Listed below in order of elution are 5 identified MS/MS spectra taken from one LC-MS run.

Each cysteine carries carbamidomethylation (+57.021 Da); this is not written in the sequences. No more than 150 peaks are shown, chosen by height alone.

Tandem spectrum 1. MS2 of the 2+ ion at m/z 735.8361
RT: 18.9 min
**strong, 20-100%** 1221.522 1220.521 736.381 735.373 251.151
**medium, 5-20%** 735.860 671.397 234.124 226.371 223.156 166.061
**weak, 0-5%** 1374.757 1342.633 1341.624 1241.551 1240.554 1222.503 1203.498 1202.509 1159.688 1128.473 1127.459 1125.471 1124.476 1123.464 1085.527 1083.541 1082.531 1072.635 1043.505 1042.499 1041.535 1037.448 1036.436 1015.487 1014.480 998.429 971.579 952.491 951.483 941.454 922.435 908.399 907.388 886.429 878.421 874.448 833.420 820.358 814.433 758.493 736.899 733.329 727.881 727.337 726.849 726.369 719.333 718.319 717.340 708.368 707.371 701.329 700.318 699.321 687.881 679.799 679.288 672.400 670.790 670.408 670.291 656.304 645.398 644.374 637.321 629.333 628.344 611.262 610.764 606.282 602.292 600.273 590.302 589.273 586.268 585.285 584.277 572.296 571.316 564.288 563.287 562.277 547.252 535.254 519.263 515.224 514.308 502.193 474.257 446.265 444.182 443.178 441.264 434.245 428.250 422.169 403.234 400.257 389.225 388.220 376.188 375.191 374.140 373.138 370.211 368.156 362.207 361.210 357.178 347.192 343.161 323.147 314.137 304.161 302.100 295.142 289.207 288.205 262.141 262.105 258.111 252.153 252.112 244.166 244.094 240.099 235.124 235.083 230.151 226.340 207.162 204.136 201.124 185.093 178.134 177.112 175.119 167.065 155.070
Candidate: LHPSESSWGGEER (prob. 99%)
Cleavages seen: 10 of 12
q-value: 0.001
Protein match: Microtubule cross-linking factor 2 (MTCL2, O94964)
Neutral mass: 1469.658 Da
Order not fixed by the main ion series: G9-E11
What each peak is:
175.119 y1
185.093 PS internal
223.156 a2
244.094 GGE internal
251.151 b2
252.153 b2 M+1
304.161 y2
314.137 PSE internal
373.138 GGEE internal
547.252 y5
610.764 y11²⁺
611.262 y11²⁺ M+1
670.291 y12-H2O²⁺
670.790 y12-H2O²⁺ M+1
679.288 y12²⁺
733.329 y6
820.358 y7
907.388 y8
908.399 y8 M+1
1036.436 y9
1123.464 y10
1124.476 y10 M+1
1125.471 y10 M+2
1202.509 y11-H2O
1203.498 y11-NH3
1220.521 y11
1221.522 y11 M+1

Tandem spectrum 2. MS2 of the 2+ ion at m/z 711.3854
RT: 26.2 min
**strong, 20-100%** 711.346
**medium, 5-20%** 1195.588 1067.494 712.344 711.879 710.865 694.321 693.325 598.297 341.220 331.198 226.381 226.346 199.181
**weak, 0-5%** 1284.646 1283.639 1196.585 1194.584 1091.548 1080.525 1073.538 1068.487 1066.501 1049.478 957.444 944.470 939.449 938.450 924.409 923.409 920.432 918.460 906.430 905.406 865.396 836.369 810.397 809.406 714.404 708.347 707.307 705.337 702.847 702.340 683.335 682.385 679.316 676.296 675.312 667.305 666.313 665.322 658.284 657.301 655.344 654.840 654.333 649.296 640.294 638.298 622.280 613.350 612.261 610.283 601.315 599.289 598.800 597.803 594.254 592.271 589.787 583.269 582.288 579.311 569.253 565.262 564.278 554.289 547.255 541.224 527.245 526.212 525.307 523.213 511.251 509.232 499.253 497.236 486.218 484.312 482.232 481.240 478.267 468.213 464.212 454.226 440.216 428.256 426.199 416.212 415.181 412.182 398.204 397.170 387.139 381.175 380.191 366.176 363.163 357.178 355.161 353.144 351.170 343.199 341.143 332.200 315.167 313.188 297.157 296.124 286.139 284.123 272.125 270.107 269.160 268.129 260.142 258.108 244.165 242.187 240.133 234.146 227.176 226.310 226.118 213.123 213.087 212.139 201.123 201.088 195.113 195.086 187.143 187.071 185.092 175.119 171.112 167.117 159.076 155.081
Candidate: LLKEETETFPSK (prob. 90%)
Cleavages seen: 10 of 11
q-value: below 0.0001
Neutral mass: 1420.756 Da
Order not fixed by the main ion series: S11-K12
What each peak is:
199.181 a2
227.176 b2
234.146 y2
313.188 y3-H2O
331.198 y3
332.200 y3 M+1
478.267 y4
484.312 b4
579.311 y5
589.787 y10-NH3²⁺
598.297 y10²⁺
598.800 y10²⁺ M+1
654.840 y11²⁺
655.344 y11²⁺ M+1
714.404 b6
809.406 y7
920.432 y8-H2O
938.450 y8
939.449 y8 M+1
1049.478 y9-H2O
1067.494 y9
1195.588 y10
1196.585 y10 M+1

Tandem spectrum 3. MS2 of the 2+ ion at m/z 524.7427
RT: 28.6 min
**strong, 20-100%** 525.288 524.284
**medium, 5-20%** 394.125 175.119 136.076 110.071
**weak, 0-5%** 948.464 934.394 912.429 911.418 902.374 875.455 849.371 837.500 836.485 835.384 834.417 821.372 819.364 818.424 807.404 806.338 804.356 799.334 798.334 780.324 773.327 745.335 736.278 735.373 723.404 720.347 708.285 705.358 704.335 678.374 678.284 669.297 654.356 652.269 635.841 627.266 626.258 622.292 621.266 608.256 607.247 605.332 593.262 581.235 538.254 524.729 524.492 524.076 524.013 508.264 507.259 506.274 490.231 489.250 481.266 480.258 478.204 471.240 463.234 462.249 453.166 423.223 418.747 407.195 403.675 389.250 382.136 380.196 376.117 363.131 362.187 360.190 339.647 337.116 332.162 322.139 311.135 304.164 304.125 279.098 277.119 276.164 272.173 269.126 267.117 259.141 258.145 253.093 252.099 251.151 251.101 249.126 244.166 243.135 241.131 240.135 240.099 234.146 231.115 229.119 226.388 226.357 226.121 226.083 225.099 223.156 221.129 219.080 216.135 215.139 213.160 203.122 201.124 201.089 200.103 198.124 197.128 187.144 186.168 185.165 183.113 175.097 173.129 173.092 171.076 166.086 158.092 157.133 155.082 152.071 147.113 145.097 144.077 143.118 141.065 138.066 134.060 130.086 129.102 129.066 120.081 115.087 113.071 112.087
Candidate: HLEMDFEK (prob. 99%)
Cleavages seen: 7 of 7
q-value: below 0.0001
Protein match: Protein Hook homolog 2 (HOOK2, Q96ED9)
Neutral mass: 1047.471 Da
Order not fixed by the main ion series: none
What each peak is:
110.071 immonium H
120.081 immonium F
129.102 y1-H2O
130.086 y1-NH3
147.113 y1
223.156 a2
251.151 b2
258.145 y2-H2O
362.187 b3-H2O
376.117 EMD internal
380.196 b3
423.223 y3
538.254 y4
626.258 b5
627.266 b5 M+1
652.269 y5-NH3
669.297 y5
745.335 a6
773.327 b6
780.324 y6-H2O
798.334 y6
799.334 y6 M+1
902.374 b7
911.418 y7
912.429 y7 M+1

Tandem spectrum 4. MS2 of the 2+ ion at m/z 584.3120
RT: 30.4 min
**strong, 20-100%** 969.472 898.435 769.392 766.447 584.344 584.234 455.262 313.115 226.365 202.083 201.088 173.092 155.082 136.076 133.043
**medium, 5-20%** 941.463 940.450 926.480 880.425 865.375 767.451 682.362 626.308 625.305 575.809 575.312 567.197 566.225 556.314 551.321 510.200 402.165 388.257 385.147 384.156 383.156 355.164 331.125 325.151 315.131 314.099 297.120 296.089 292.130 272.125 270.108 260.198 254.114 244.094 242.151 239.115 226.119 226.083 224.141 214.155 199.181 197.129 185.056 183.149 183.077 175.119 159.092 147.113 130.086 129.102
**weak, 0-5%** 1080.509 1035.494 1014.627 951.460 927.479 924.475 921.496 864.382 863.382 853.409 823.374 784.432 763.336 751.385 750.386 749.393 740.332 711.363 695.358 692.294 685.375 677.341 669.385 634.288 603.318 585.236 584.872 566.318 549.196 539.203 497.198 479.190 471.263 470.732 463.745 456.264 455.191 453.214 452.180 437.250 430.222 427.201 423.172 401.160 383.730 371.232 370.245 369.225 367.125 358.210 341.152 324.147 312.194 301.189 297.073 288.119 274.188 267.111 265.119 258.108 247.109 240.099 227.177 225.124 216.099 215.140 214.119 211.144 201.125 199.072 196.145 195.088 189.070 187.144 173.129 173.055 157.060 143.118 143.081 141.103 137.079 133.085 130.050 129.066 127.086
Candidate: QLCPLTPGPGK (prob. 90%)
Cleavages seen: 8 of 10
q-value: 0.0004
Protein match: Phospholipid transfer protein C2CD2L (C2CD2L, O14523)
Neutral mass: 1166.609 Da
Order not fixed by the main ion series: Q1-L2, P9-G10
What each peak is:
129.102 y1-H2O
130.086 y1-NH3
133.043 immonium C(cam)
147.113 y1
214.155 a2
224.141 b2-H2O
225.124 b2-NH3
242.151 b2
301.189 y3
358.210 y4
383.730 y8²⁺
455.262 y5
456.264 y5 M+1
463.745 y9²⁺
556.314 y6
575.312 p-H2O²⁺
575.809 p-H2O²⁺ M+1
669.385 y7
695.358 b6-H2O
766.447 y8
767.451 y8 M+1
926.480 y9
927.479 y9 M+1
Likely also present: AEAESMYQIK/2 at m/z 585.28, with b2 201.088, y2 260.198, b3 272.125, y3 388.257, y4 551.321, y5 682.362, y6 769.392, y7 898.435, y8 969.472

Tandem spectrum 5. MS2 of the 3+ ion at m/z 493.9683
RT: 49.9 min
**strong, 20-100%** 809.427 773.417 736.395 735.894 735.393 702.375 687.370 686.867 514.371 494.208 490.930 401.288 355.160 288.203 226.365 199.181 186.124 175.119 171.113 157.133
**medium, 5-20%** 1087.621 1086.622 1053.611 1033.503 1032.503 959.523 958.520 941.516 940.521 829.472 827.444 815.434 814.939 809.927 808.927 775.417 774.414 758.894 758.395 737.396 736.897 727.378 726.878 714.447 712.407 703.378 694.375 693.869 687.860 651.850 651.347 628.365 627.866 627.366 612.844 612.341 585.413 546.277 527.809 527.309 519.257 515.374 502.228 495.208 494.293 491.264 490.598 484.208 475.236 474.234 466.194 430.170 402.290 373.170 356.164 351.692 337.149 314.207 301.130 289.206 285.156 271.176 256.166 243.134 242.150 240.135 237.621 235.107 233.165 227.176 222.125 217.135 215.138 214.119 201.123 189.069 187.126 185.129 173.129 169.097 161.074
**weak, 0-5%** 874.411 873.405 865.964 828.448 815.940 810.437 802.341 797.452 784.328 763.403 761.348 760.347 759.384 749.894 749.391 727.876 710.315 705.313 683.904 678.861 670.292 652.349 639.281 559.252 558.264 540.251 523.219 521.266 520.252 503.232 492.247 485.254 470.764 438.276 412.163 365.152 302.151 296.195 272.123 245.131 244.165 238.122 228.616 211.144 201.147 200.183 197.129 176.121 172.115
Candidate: LLSLLLDQRPSPK (prob. 90%)
Cleavages seen: 8 of 12
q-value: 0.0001
Protein match: Probable E3 ubiquitin-protein ligase HECTD4 (HECTD4, Q9Y4D8)
Neutral mass: 1478.883 Da
Order not fixed by the main ion series: Q8-S11, P12-K13
What each peak is:
199.181 a2
200.183 a2 M+1
227.176 b2
244.165 y2
296.195 b3-H2O
314.207 b3
470.764 y8²⁺
527.309 y9²⁺
527.809 y9²⁺ M+1
627.366 y11²⁺
627.866 y11²⁺ M+1
628.365 y11²⁺ M+2
683.904 y12²⁺
712.407 y6
809.427 y7-H2O
810.437 y7-H2O M+1
827.444 y7
828.448 y7 M+1
940.521 y8
941.516 y8 M+1
1053.611 y9
Likely also present: EKDFQGMLEYHKEDEALLIR/5 at m/z 493.65, with y1 175.119, y2 288.203, b3 373.170, y3 401.288, y4 514.371, y5 585.413, y6 714.447, y8 958.520, y9 1086.622

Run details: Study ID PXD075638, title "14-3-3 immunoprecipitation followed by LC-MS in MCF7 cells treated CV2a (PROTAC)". The sample derives from Homo sapiens. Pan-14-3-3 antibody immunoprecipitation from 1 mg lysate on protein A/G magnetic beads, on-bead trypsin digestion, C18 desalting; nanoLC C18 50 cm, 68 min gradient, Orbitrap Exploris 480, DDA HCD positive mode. The sample: strain: MCF7; material: cells; extract: pan-14-3-3 immunoprecipitation. The digest was prepared with trypsin. Recorded with HCD fragmentation (instrument: Orbitrap Exploris 480).